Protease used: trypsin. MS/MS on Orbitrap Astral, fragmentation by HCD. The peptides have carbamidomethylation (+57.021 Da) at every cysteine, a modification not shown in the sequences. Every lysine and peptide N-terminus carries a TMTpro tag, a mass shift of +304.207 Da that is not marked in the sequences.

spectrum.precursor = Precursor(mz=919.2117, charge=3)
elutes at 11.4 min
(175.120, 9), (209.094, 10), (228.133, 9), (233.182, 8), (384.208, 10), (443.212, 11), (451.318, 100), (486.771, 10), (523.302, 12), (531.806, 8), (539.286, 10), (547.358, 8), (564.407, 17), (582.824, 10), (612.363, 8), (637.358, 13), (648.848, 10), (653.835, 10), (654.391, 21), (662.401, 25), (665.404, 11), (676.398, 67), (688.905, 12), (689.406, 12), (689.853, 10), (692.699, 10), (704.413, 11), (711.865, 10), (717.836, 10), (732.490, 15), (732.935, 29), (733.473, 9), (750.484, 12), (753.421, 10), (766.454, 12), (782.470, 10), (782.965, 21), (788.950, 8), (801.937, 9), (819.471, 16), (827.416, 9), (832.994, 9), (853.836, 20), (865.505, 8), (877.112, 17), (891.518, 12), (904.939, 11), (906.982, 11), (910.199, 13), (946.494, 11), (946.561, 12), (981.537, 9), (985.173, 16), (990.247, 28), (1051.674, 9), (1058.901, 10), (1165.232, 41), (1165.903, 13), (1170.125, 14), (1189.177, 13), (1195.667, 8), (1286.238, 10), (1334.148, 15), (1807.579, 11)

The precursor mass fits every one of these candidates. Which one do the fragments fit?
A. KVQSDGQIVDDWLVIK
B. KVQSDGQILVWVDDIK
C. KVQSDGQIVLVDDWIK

Answer: C (KVQSDGQIVLVDDWIK).

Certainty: confident
What each peak is: {"int(LVDD)": 443.21, "y1": 451.32, "y2": 564.41, "b6^2": 612.36, "b7^2": 676.40, "b8^2": 732.94, "y3": 750.48, "b9^2": 782.47, "y4": 865.51, "b4": 1051.67}